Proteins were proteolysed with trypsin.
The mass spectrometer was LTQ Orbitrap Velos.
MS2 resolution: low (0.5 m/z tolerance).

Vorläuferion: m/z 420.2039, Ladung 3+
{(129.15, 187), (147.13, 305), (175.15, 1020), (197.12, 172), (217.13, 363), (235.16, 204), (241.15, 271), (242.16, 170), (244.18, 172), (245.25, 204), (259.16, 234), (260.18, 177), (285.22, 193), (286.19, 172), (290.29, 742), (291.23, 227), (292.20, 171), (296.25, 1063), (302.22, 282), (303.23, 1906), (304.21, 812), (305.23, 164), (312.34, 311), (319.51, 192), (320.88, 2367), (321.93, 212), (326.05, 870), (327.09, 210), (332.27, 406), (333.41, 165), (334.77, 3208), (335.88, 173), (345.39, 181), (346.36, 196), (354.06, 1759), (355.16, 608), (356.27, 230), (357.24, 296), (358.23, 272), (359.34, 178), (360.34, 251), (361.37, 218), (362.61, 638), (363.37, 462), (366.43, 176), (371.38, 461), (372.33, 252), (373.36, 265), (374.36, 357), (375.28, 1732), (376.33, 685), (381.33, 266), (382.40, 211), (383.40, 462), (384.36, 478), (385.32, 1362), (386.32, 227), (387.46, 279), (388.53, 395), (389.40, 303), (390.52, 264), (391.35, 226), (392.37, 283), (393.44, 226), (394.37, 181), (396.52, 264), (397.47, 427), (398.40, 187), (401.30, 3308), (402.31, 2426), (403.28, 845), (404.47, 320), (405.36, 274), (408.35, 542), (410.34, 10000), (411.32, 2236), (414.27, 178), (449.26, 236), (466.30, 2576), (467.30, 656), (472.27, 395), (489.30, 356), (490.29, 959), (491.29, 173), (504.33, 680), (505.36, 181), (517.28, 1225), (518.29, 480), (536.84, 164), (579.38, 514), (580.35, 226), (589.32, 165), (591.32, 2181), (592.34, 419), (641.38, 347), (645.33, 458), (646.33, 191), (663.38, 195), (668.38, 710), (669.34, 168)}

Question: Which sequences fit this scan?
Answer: GEREPVTDAER - confident, 99%

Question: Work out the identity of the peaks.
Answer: 401.30: y10^3; 334.77: b6^2; 591.32: y5; 375.28: y3; 385.32: b7^2 or y7-18^2; 296.25: y5^2; 175.15: y1; 490.29: y4; 304.21: y2; 668.38: b6; 357.24: y3-18; 491.29: y4 13C; 669.34: b6 13C

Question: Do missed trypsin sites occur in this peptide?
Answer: 1, C-terminal to R3.